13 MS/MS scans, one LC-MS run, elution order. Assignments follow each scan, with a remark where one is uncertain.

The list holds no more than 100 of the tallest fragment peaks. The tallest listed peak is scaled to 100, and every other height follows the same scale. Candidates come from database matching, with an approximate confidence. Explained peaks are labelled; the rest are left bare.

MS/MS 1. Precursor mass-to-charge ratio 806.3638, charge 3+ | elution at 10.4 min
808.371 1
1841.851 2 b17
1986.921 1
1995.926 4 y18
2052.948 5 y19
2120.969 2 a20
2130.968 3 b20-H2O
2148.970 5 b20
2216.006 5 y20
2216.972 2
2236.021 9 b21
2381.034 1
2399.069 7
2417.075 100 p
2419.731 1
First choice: SNYGPPQGKQKGYNHGQGSYSY (prob. 90%)
Precursor error: -5.6 ppm
Backbone bonds with an ion: 6 of 21
Order taken from the database: S1-N2, P5-Q17, G18-Y20

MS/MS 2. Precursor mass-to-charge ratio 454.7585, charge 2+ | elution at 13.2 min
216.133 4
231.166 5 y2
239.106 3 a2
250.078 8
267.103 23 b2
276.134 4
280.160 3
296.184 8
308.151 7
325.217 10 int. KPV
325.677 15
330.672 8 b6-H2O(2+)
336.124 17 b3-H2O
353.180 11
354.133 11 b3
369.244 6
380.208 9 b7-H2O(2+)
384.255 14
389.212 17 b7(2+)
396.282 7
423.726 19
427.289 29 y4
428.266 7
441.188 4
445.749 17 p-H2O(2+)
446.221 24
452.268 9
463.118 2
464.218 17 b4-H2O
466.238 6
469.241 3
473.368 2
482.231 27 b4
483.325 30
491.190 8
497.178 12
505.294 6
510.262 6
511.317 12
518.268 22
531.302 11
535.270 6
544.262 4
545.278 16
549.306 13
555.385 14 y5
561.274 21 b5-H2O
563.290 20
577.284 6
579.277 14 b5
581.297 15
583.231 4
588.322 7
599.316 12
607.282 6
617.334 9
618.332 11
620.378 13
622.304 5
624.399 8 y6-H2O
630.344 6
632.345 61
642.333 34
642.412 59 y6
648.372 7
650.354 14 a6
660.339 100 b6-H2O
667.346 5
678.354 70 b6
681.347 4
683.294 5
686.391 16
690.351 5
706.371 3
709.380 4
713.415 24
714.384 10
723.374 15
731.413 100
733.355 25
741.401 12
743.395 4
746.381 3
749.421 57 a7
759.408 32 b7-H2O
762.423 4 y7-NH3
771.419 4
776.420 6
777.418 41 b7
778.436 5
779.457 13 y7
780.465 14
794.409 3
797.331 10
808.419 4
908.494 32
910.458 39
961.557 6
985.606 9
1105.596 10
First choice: EHSKPVVL (prob. 99%)
Precursor error: -11.3 ppm
Backbone bonds with an ion: 7 of 7
Order taken from the database: none

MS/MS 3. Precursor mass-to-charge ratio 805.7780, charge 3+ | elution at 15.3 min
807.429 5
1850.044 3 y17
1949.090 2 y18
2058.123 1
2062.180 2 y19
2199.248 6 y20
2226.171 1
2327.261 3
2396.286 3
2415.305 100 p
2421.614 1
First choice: TDHLVKTHTRVSVQRTQAPAVA (prob. 60%); none of these (prob. 40%)

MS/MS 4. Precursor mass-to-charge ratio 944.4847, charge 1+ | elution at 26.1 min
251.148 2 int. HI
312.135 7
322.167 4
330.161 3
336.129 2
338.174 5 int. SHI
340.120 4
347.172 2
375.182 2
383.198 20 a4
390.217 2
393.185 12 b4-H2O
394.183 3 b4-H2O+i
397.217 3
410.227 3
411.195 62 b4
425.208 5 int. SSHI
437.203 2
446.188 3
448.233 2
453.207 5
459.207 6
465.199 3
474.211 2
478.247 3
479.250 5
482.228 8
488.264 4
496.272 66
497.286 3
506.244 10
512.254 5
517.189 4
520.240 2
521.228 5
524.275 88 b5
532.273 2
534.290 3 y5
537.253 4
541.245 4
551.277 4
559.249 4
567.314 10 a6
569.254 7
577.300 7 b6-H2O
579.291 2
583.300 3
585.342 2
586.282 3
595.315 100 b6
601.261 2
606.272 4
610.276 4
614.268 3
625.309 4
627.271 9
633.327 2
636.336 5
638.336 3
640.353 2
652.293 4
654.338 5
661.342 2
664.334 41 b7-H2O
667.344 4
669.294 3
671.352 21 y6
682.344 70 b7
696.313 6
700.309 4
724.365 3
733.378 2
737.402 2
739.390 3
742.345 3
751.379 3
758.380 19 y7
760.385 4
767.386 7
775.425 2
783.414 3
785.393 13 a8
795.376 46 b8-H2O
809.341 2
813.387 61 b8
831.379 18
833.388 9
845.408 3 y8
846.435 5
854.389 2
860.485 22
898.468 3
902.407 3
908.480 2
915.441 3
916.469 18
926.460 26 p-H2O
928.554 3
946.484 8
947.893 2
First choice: VSSHIASML (prob. 99%)
Precursor error: -2.4 ppm
Backbone bonds with an ion: 8 of 8
Order taken from the database: none

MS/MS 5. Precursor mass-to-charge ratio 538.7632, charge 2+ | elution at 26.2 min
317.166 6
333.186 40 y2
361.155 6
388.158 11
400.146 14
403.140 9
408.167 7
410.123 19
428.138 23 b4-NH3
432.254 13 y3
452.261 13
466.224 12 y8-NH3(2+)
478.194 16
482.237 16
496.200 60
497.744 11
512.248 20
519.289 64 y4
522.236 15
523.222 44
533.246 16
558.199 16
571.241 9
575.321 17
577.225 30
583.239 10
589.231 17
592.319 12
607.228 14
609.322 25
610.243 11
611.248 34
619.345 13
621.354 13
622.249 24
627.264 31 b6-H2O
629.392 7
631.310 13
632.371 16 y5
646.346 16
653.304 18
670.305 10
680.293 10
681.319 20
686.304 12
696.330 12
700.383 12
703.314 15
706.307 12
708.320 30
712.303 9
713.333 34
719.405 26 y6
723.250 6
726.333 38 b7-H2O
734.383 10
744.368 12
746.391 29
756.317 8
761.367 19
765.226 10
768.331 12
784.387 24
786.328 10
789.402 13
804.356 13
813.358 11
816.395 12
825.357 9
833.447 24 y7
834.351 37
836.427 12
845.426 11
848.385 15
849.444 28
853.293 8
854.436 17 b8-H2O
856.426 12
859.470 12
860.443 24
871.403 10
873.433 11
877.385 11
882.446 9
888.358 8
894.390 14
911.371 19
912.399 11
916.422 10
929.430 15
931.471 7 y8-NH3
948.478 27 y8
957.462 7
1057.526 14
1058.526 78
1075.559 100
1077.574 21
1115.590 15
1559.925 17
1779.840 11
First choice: QDNSISVKW (prob. 90%)
Precursor error: -16.7 ppm
Backbone bonds with an ion: 7 of 8
Order taken from the database: K8-W9

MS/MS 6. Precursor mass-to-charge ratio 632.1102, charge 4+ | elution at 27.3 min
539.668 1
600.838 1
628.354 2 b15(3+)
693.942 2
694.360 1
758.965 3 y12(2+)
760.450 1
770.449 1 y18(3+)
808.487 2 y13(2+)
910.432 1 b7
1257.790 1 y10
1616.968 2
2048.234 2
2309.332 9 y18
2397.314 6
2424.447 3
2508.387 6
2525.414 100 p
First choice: TDFDRFKVMKAKKMRNRIIK (prob. 90%)
Precursor error: -5.1 ppm
Backbone bonds with an ion: 5 of 19
Order taken from the database: T1-D2, F3-K7, M9-K10, A11-R15, N16-K20

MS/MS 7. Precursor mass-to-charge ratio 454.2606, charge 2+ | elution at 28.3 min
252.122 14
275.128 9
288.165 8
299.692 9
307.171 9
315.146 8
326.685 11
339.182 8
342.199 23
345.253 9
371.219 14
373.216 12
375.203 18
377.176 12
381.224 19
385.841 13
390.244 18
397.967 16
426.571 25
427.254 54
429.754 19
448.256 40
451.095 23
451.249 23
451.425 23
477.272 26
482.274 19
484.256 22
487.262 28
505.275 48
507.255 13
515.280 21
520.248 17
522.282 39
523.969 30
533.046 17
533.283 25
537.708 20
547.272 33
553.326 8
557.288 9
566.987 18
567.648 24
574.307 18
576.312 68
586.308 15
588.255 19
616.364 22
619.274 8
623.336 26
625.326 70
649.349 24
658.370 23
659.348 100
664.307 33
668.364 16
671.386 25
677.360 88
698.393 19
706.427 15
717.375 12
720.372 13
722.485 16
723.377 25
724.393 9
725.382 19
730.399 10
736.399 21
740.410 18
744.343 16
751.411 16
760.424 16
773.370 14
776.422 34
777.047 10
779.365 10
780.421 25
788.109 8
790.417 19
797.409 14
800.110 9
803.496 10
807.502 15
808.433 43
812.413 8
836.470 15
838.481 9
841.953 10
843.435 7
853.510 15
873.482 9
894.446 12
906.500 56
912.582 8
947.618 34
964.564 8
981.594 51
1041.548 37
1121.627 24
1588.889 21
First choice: unknown

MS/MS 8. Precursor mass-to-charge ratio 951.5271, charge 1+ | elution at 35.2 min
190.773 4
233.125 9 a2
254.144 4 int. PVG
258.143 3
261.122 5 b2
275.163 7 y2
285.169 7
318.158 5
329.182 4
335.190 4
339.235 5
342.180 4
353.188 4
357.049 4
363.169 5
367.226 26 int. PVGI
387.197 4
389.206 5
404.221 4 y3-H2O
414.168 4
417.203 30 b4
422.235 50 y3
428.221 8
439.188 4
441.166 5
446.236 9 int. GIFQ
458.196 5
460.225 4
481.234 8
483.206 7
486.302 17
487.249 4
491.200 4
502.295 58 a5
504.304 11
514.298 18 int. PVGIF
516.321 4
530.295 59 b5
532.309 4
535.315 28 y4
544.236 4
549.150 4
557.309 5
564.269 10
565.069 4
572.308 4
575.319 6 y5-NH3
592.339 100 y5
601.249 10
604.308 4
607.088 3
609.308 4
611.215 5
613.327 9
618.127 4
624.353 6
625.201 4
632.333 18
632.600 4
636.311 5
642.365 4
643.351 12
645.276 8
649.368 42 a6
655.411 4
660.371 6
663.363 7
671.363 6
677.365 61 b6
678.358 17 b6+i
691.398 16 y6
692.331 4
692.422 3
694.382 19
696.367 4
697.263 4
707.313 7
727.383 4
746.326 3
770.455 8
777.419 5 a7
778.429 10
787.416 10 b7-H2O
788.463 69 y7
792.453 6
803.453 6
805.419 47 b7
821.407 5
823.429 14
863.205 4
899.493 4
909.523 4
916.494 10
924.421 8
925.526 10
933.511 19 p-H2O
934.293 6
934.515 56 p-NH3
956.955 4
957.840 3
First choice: YPVGIFQK (prob. 99%)
Precursor error: -2.9 ppm
Backbone bonds with an ion: 7 of 7
Order taken from the database: none

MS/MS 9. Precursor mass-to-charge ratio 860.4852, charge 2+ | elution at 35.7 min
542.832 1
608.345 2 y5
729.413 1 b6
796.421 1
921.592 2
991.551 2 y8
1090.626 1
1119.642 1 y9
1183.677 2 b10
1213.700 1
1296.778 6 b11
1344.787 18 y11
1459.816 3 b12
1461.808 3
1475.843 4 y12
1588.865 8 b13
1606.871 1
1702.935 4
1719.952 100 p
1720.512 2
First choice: MLMPKKNRIAIYEL (prob. 98%)
Precursor error: -1.0 ppm
Backbone bonds with an ion: 9 of 13
Order taken from the database: M1-L2, P4-K5, N7-I9

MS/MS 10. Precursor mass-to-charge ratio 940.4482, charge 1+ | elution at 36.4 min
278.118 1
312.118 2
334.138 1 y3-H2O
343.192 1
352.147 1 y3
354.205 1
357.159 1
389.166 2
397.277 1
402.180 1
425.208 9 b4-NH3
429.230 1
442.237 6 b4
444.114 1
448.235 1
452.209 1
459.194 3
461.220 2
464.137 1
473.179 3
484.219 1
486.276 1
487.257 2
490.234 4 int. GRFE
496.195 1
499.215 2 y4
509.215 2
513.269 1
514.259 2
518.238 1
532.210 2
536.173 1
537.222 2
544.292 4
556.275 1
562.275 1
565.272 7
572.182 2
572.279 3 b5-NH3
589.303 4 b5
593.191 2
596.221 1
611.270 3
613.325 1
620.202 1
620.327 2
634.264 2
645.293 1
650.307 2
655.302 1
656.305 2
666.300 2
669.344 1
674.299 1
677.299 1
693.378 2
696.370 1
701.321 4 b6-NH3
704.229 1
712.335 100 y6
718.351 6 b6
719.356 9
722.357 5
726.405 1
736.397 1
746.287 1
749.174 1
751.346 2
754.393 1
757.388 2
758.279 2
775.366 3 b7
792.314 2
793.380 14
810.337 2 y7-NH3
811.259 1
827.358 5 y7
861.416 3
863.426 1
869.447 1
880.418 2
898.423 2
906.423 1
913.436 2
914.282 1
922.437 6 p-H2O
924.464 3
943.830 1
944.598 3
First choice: IDGRFEGF (prob. 98%)
Precursor error: -4.4 ppm
Backbone bonds with an ion: 6 of 7
Order taken from the database: G3-R4

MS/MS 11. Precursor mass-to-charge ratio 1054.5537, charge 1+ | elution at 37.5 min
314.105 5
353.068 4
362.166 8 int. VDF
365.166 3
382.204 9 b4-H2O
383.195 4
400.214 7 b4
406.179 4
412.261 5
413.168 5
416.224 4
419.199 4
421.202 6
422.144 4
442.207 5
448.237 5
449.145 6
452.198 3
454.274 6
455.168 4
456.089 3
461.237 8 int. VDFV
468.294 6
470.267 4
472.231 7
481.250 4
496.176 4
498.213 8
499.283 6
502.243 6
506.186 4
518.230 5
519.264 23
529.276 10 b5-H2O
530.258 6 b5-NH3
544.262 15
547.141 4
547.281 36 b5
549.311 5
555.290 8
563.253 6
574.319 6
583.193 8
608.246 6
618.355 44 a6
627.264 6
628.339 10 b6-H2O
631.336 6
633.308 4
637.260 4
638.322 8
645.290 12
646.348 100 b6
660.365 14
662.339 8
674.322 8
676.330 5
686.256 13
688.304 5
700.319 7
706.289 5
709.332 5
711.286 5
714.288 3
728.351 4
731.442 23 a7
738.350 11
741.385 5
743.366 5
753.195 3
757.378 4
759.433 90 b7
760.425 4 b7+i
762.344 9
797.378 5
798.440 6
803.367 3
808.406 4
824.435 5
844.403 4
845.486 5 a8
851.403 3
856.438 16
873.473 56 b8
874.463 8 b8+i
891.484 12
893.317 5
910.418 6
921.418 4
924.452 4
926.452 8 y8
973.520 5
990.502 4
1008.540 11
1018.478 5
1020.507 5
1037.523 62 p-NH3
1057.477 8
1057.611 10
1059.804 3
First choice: KGVDFVLNY (prob. 95%)
Precursor error: -2.9 ppm
Backbone bonds with an ion: 6 of 8
Order taken from the database: G2-D4

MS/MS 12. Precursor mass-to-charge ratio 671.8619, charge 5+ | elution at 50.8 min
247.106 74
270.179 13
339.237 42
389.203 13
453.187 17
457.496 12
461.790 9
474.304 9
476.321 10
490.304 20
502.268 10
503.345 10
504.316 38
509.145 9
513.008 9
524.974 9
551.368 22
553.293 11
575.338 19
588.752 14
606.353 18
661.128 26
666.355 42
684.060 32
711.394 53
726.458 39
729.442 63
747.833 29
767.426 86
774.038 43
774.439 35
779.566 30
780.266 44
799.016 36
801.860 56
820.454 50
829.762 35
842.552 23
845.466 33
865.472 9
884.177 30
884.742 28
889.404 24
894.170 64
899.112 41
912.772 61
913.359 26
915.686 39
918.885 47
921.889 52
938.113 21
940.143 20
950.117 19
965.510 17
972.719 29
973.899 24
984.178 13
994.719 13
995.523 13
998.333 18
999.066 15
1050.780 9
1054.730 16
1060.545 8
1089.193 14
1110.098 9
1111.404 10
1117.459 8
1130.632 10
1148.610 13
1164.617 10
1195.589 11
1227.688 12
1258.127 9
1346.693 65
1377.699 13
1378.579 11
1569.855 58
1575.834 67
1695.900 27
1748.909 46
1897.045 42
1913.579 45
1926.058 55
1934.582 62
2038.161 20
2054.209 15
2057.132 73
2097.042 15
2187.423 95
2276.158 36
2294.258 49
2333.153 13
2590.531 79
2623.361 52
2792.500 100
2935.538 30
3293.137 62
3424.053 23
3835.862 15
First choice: not identified

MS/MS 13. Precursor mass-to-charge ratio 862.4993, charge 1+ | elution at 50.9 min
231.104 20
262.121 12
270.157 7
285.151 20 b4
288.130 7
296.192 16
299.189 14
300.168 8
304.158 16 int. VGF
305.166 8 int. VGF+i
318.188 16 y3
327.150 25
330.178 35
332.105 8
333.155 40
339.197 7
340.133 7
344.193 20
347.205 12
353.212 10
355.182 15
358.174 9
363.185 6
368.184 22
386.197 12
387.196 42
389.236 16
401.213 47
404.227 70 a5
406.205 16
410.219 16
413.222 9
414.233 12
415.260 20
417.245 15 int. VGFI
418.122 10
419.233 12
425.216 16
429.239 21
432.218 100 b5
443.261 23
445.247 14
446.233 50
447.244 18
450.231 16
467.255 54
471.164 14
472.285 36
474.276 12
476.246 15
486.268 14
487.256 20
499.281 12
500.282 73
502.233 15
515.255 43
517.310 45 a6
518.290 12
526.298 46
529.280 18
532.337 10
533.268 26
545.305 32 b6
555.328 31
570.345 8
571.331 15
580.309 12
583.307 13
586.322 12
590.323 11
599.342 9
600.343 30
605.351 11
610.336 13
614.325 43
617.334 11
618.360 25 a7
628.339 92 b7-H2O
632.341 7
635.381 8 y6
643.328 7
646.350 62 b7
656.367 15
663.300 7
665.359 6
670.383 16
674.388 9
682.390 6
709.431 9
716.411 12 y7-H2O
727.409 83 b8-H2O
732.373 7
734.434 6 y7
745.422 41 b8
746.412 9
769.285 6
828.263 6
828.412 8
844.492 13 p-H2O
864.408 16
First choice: GAVGFITVV (prob. 95%)
Precursor error: -4.6 ppm
Backbone bonds with an ion: 7 of 8
Order taken from the database: G1-A2

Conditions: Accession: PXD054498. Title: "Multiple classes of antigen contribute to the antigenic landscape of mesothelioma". Sample from Homo sapiens. The study maps the HLA class I immunopeptidome of mesothelioma to find candidate vaccine antigens such as cancer-testis antigens, endogenous retrovirus peptides and modified peptides. This deposit holds four pleural effusion cell samples, one per patient with epithelioid mesothelioma, each analysed once; there is no control group. Conditions of this sample: material: pleural effusion cells; clinical group: epithelioid malignant pleural mesothelioma; extract: HLA class I peptides (W6/32 immunoprecipitation). Digestion: none; peptides measured without protease treatment. Spectrometer: Bruker Daltonics timsTOF series.